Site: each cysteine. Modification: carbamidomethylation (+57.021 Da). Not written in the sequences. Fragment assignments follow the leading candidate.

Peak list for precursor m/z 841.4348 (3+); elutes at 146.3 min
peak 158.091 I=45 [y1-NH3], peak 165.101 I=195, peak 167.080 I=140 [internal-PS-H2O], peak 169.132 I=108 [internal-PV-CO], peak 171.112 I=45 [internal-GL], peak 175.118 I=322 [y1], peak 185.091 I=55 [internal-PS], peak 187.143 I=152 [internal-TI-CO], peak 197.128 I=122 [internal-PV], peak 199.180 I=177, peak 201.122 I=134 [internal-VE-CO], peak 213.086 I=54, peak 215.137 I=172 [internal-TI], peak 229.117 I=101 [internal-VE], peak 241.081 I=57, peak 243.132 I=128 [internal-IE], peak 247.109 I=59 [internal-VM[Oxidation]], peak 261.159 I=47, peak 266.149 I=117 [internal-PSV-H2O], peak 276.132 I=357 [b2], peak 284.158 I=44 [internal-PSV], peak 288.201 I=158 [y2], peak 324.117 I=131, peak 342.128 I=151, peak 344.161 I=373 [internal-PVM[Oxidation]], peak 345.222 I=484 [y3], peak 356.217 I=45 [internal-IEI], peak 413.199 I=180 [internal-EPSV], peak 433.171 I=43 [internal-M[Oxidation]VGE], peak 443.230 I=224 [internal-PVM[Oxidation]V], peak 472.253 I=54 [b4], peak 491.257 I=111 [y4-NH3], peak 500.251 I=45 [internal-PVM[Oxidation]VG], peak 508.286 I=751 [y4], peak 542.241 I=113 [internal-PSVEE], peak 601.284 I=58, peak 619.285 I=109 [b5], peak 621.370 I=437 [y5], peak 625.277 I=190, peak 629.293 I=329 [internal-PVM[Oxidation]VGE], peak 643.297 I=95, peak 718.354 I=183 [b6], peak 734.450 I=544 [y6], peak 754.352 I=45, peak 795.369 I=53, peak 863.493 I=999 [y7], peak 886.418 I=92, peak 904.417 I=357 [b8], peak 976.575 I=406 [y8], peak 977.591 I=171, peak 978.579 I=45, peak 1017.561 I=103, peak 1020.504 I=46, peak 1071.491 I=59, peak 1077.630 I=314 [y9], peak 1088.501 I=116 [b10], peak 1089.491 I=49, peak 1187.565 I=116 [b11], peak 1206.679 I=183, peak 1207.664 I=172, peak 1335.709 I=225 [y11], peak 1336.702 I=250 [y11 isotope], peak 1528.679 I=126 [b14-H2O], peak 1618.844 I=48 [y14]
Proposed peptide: FQPVM[Oxidation]VGEPSVEETIEILYGLR (0.99)
Monoisotopic mass: 2521.2774 Da
Backbone bonds with an ion: 16 of 21
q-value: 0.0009

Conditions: enzyme=trypsin. The instrument in this experiment was Q Exactive.